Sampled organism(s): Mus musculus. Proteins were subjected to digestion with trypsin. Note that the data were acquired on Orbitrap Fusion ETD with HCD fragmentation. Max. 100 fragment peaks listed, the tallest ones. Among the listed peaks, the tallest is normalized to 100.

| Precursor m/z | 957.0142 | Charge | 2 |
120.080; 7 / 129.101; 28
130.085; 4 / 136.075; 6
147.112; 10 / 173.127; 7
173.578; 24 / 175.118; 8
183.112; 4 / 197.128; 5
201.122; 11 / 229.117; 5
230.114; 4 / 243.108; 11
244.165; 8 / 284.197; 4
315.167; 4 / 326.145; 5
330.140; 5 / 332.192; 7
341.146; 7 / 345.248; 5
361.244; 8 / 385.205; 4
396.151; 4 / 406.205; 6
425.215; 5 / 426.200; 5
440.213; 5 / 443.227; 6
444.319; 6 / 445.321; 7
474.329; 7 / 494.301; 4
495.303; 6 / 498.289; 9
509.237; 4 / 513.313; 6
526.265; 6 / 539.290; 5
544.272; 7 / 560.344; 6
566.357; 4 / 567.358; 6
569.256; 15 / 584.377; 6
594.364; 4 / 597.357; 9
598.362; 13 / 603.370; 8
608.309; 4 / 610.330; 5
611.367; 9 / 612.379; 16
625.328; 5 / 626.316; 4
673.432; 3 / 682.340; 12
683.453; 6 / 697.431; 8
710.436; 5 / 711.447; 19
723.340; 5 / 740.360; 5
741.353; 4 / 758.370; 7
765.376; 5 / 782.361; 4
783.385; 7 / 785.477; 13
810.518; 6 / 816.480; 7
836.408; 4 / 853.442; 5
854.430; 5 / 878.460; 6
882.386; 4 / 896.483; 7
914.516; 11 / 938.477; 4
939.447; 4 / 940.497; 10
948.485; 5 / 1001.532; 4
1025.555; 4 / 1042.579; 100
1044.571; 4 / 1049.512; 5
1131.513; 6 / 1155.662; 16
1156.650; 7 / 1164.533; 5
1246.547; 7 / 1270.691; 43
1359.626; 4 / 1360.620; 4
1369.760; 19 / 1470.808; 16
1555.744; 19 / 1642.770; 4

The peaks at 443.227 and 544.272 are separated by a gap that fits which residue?
Difference 101.045, in line with threonine (T) (residue mass 101.048).

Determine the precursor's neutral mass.
The m/z less the proton mass (1.00728), all multiplied by 2, is 1912.014 Da.

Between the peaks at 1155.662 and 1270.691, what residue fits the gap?
The residue matching the gap of 115.029 is aspartate (D), residue mass 115.027.

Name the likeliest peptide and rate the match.
LSNQTVDIPENVEITLK (confident)

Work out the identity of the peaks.
mz,ion
147.11,y1+
361.24,y3+
474.33,y4+
603.37,y5+
816.48,y7+
1042.58,y9+
1155.66,y10+
1270.69,y11+
1369.76,y12+
1470.81,y13+
201.12,b2+
315.17,b3+
443.23,b4+
544.27,b5+
758.37,b7+
129.10,y1-H2O+
130.09,y1-NH3+
1025.56,y9-NH3+
183.11,b2-H2O+
425.22,b4-H2O+
426.20,b4-NH3+
526.27,b5-H2O+
625.33,b6-H2O+
626.32,b6-NH3+
740.36,b7-H2O+
853.44,b8-H2O+
854.43,b8-NH3+
173.13,a2+
330.14,int(SNQ)
341.15,int(PEN)
440.21,int(PENV)
569.26,int(PENVE)
682.34,int(PENVEI)